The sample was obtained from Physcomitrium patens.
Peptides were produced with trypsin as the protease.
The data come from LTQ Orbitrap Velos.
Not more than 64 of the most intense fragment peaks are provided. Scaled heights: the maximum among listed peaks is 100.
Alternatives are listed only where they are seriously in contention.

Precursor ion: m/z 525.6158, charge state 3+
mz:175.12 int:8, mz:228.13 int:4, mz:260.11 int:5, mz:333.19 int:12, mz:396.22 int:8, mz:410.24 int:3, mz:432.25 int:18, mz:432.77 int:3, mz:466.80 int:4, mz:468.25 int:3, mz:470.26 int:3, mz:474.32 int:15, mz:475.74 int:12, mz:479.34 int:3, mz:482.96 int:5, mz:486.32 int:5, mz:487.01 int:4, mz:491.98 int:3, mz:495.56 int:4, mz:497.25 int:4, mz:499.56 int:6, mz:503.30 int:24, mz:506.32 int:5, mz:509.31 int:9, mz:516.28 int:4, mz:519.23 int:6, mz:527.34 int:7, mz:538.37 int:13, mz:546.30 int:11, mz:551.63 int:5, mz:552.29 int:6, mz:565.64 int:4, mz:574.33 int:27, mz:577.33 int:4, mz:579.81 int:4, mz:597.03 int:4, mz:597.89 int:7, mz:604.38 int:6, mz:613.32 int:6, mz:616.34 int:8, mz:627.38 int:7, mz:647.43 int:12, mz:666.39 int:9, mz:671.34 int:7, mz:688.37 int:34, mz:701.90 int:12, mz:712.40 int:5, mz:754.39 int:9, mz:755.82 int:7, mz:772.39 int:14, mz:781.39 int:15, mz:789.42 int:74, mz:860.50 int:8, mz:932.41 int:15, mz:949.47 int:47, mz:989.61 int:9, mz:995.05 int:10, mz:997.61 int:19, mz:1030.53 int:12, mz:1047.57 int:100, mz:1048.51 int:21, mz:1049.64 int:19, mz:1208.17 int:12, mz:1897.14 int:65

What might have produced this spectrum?
VGALSVVC(+57.02)TNAAVASR
Confidence: 0.99

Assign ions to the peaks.
| m/z | ion |
|---|---|
| 789.42 | y8 |
| 949.47 | y9 |
| 688.37 | y7 |
| 574.33 | y6 |
| 503.30 | y5 |
| 1048.51 | y10 |
| 432.25 | y4 |
| 932.41 | y9-17 |
| 772.39 | y8-17 |
| 1030.53 | y10-18 |
| 333.19 | y3 |
| 509.31 | b6-18 |
| 175.12 | y1 |
| 671.34 | y7-17 |
| 228.13 | b3 |
| 410.24 | b5-18 |

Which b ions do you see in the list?
b3.

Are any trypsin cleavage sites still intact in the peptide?
Count: 0.

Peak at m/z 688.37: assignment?
The m/z 688.37 peak is y7, meaning the last 7 residues (NAAVASR), charge 1+.